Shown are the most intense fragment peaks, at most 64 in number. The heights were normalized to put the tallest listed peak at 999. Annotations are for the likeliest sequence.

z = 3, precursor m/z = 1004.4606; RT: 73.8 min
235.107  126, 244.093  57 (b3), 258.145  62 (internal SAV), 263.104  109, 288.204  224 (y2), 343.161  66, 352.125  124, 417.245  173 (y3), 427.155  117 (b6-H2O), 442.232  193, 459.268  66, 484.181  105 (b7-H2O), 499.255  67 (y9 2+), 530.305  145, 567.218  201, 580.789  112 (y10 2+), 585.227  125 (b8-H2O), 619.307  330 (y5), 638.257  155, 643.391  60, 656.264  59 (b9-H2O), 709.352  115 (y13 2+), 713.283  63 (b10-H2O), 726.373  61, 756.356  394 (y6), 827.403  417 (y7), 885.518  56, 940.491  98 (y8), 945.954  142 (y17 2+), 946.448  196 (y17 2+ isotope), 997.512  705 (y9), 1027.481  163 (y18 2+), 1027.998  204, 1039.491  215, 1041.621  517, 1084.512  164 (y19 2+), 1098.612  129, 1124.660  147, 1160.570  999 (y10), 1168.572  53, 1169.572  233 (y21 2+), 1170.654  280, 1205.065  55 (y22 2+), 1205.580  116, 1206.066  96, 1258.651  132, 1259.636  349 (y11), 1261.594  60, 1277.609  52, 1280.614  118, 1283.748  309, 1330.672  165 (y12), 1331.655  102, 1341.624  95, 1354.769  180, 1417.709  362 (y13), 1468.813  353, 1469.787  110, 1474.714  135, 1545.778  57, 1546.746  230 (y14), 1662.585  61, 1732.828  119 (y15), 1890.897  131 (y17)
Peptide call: EGGSGGGTAGLNYGTWESAVYGLAHSDELR
Posterior probability: 99%
Other contenders: none
Modified residues: none | Molecular formula: C129H191N37O47 | Mass error: -3.1 ppm | Taxon: Drosophila melanogaster

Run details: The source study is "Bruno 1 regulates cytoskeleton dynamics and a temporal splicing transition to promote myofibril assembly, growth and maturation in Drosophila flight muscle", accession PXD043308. Sampled organism(s): Drosophila melanogaster. The sample: material: flight muscle. enzyme=trypsin. Fragment spectra were generated by HCD and measured on Q Exactive HF.